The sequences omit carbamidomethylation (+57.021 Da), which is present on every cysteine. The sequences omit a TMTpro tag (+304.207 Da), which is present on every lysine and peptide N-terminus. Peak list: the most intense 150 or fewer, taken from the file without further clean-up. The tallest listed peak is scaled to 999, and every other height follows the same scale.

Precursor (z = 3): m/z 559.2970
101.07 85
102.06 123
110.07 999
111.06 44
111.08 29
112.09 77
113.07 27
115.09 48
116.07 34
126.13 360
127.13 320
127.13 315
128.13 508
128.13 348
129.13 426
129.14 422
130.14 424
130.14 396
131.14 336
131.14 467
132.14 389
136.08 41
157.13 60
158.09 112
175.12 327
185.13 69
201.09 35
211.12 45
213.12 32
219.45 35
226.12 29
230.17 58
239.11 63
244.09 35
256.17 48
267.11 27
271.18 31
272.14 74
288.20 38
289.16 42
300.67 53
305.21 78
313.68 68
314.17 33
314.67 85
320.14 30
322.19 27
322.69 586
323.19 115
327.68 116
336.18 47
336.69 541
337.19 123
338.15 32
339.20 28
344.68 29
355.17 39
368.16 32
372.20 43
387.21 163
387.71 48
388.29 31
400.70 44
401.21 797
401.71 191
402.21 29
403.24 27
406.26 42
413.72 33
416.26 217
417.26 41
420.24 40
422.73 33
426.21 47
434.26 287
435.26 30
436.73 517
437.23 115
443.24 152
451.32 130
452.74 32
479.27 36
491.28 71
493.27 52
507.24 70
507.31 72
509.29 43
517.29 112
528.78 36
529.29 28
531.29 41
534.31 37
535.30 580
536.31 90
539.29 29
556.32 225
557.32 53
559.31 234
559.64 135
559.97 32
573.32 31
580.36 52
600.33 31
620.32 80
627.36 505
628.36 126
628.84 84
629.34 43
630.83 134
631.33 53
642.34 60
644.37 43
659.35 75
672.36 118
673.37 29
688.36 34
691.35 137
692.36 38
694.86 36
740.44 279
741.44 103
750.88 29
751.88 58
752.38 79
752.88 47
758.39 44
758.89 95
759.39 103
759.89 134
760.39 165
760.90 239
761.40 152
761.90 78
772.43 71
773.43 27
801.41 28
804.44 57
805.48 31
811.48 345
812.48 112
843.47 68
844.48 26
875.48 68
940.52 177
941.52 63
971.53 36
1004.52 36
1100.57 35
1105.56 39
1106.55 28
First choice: ETHEAIAIAM[+15.9949]NR, firm, 99%
Chemical formula: C64[13C]7H119N19[15N]2O23S | Monoisotopic mass: 1674.8684 Da | Precursor mass error: +0.5 ppm | Matched intensity: 72% | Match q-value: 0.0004 | Neutral mass: 1674.869 Da
Annotation: 102.06: E immonium, 110.07: H immonium, 111.08: H immonium M+1, 112.09: R-NH3 immonium, 126.13: reporter ion, 127.13: reporter ion, 127.13: reporter ion, 128.13: reporter ion, 128.13: reporter ion, 129.13: reporter ion, 129.14: reporter ion, 130.14: reporter ion, 130.14: reporter ion, 131.14: reporter ion, 131.14: reporter ion, 132.14: reporter ion, 157.13: AI-CO internal, 158.09: y1-NH3, 175.12: y1, 185.13: AI internal, 201.09: EA internal, 211.12: TH-CO internal, 239.11: TH internal, 256.17: AIA internal, 267.11: HE internal, 272.14: y2-NH3, 289.16: y2, 305.21: whole tag, 314.17: EAI internal, 320.14: HEA-H2O internal, 327.68: b3-H2O²⁺, 336.69: b3²⁺, 337.19: b3²⁺ M+1, 338.15: HEA internal, 368.16: THE internal, 372.20: y3-CH4SO, 401.21: b4²⁺, 401.71: b4²⁺ M+1, 402.21: b4²⁺ M+2, 406.26: a1, 434.26: b1, 435.26: b1 M+1, 436.73: b5²⁺, 437.23: b5²⁺ M+1, 443.24: y4-CH4SO, 493.27: b6²⁺, 507.24: y4, 507.31: a2, 517.29: b2-H2O, 528.78: b7²⁺, 529.29: b7²⁺ M+1, 535.30: b2, 536.31: b2 M+1, 556.32: y5-CH4SO, 557.32: y5-CH4SO M+1, 620.32: y5, 627.36: y6-CH4SO, 628.36: y6-CH4SO M+1, 644.37: a3, 672.36: b3, 673.37: b3 M+1, 691.35: y6, 692.36: y6 M+1, 740.44: y7-CH4SO, 741.44: y7-CH4SO M+1, 801.41: b4, 804.44: y7, 811.48: y8-CH4SO, 812.48: y8-CH4SO M+1, 875.48: y8, 940.52: y9-CH4SO, 941.52: y9-CH4SO M+1, 1004.52: y9

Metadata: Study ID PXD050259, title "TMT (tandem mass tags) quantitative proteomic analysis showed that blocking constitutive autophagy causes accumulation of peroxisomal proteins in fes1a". The sample derives from Arabidopsis thaliana. Conditions of this sample: material: seedlings; medium: MS solid medium. The protease used was trypsin. The mass spectrometer used was Q Exactive HF, with HCD as the fragmentation method.